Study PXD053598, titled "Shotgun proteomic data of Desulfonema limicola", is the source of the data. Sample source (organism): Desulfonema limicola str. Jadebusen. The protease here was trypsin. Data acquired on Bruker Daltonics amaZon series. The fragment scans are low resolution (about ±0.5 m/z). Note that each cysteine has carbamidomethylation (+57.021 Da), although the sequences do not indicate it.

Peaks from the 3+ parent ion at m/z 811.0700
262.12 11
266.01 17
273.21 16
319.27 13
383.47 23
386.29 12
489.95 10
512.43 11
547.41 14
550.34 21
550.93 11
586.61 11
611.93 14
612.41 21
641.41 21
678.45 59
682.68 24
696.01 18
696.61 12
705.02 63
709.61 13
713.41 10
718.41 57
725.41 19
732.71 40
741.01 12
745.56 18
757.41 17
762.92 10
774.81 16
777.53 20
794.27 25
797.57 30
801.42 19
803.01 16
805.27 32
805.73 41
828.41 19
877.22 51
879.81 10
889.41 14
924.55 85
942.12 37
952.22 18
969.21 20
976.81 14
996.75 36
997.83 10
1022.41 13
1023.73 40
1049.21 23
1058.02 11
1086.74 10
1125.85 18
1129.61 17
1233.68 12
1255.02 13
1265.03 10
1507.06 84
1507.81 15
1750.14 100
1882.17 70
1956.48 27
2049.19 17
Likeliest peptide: IIRPSDDKAPESVVFVQCAGSR
Probability: 99%
Modifications: only the fixed ones; Chemical formula: C104H171N31O34S; Theoretical neutral mass: 2430.2325 Da; Share of listed intensity explained: 56%; Bond coverage: 14 of 21; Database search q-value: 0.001; Taxon: Desulfonema limicola; Precursor neutral mass: 2430.188 Da
Annotation:
262.12 11 n/a
266.01 17 n/a
273.21 16 n/a
319.27 13 y3
383.47 23 b3
386.29 12 n/a
489.95 10 n/a
512.43 11 y9^2
547.41 14 b10^2
550.34 21 y5
550.93 11 n/a
586.61 11 n/a
611.93 14 b11^2
612.41 21 n/a
641.41 21 n/a
678.45 59 y6
682.68 24 b6
696.01 18 b13-H2O^2
696.61 12 n/a
705.02 63 b13^2
709.61 13 y13-H2O^2
713.41 10 n/a
718.41 57 y13^2
725.41 19 n/a
732.71 40 n/a
741.01 12 n/a
745.56 18 n/a
757.41 17 n/a
762.92 10 n/a
774.81 16 n/a
777.53 20 y7
794.27 25 n/a
797.57 30 b7
801.42 19 n/a
803.01 16 n/a
805.27 32 precursor-H2O^3
805.73 41 n/a
828.41 19 b15^2
877.22 51 n/a
879.81 10 n/a
889.41 14 n/a
924.55 85 y8
942.12 37 n/a
952.22 18 n/a
969.21 20 n/a
976.81 14 y18^2
996.75 36 b9
997.83 10 b9 M+1
1022.41 13 n/a
1023.73 40 y9
1049.21 23 n/a
1058.02 11 n/a
1086.74 10 n/a
1125.85 18 n/a
1129.61 17 n/a
1233.68 12 n/a
1255.02 13 n/a
1265.03 10 n/a
1507.06 84 y14
1507.81 15 n/a
1750.14 100 y16
1882.17 70 b17
1956.48 27 n/a
2049.19 17 y19